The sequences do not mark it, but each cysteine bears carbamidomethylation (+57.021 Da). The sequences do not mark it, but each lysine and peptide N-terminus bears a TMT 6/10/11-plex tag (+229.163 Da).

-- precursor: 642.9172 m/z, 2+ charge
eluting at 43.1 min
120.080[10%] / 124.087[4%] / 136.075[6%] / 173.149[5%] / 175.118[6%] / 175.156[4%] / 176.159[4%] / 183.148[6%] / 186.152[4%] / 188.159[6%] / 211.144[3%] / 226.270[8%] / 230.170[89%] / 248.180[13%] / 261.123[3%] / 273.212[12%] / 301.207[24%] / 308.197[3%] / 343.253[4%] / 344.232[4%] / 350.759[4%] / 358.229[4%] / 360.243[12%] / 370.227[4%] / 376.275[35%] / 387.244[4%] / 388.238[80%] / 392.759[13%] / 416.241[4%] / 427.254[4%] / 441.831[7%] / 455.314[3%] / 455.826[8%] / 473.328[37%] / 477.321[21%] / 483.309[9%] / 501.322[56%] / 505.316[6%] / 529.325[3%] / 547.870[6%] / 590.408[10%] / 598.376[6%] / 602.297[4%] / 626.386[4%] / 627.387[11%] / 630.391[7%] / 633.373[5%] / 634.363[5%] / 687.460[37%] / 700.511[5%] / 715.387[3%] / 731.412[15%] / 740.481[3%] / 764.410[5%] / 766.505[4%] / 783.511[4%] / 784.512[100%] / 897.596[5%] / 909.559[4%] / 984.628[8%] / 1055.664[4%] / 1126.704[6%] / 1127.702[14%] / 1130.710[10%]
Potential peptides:
#1 ASLPPLTK 0.99
Modifications: only the fixed ones | Molecular formula: C54[13C]8H107N11[15N]2O15 | Calculated mass: 1283.8219 Da | Error: -1.6 ppm | Cleavages seen: 7 of 7 | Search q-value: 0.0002 | Protein match: Polyhomeotic-like protein 2 (PHC2, Q8IXK0) | Taxon: Homo sapiens | Order not fixed by the main ion series: none
Fragment assignments:
376.275 → y1
477.321 → y2
590.408 → y3
687.460 → y4
344.232 → y4^2
784.512 → y5
392.759 → y5^2
897.596 → y6
984.628 → y7
301.207 → b1
388.238 → b2
501.322 → b3
598.376 → b4
909.559 → b7
766.505 → y5-18
370.227 → b2-18
483.309 → b3-18
273.212 → a1
360.243 → a2
473.328 → a3
183.148 → internal-LP-28
211.144 → internal-LP
308.197 → internal-LPP
230.170 → tag ion

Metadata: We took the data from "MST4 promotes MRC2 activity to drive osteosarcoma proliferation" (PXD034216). Sample origin: Homo sapiens. The sample: strain: SaOS-2; material: osteosarcoma cells; tmt mix: MST4 overexpression and empty vector control, three replicates each. For digestion, trypsin was used. How were the spectra acquired? On Orbitrap Fusion, using HCD.